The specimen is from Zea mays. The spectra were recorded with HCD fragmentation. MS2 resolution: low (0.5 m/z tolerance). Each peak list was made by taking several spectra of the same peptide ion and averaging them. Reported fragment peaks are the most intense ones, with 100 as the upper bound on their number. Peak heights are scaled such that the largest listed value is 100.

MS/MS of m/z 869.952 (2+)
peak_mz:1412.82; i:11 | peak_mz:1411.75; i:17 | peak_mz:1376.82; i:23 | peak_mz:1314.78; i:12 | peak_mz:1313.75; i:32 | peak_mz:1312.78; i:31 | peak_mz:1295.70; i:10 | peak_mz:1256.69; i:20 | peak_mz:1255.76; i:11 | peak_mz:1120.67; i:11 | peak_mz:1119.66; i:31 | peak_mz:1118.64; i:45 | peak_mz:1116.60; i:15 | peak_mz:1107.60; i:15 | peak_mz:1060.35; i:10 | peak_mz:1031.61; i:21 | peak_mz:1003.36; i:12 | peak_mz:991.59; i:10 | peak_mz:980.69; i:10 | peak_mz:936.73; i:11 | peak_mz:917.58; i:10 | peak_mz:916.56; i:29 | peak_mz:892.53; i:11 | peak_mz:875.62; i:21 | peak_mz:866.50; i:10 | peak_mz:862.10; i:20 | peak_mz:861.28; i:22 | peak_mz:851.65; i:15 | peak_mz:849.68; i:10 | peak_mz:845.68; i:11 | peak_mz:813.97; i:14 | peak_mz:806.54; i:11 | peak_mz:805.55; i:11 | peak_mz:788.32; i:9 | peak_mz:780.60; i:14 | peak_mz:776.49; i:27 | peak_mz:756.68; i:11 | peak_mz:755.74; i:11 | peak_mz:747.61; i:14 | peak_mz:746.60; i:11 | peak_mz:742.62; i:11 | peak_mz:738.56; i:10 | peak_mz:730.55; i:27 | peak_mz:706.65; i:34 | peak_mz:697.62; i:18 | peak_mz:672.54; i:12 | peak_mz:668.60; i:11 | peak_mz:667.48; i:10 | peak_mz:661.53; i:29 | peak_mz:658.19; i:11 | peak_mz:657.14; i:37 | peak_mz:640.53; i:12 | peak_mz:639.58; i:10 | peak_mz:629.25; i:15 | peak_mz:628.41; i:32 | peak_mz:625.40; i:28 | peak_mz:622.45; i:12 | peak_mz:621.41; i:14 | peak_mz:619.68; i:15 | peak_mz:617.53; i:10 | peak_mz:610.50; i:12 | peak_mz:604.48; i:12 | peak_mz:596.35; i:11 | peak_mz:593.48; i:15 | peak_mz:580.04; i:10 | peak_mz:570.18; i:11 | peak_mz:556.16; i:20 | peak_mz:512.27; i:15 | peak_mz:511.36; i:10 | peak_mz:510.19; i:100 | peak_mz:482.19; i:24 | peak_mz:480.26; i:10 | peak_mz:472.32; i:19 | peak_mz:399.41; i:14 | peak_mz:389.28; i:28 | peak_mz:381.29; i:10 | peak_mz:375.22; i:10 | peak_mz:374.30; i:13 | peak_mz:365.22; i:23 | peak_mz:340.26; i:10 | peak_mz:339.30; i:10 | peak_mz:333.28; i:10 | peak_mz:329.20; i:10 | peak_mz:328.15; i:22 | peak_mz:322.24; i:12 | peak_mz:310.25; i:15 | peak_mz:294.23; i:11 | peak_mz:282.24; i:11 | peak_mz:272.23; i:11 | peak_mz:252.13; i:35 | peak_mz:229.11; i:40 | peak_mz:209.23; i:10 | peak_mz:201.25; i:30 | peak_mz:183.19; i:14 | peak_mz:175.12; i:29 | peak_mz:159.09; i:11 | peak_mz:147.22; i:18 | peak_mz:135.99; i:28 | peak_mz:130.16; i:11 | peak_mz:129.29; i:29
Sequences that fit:
- EVVVGHSDADILDTLR - 99%
Chemical formula: C74H123N21O27; Calculated mass: 1737.8897 Da; Intensity explained: 34%; Bond coverage: 11 of 15
What each peak is: y1 = 175.12; y3 = 389.28; y5 = 617.53; y6 = 730.55; y8 = 916.56; y9 = 1031.61; y10 = 1118.64; y11 = 1255.76; y11^2 = 628.41; y12 = 1312.78; y12^2 = 657.14; y13 = 1411.75; y13^2 = 706.65; b2 = 229.11; b3 = 328.15; b6 = 621.41; y12-NH3 = 1295.70; b3-H2O = 310.25; a2 = 201.25; y15^2 or b8-H2O = 805.55; precursor-H2O^2 = 861.28; y8 isotope = 917.58; y10 isotope = 1119.66; y12 isotope = 1313.75; y13 isotope = 1412.82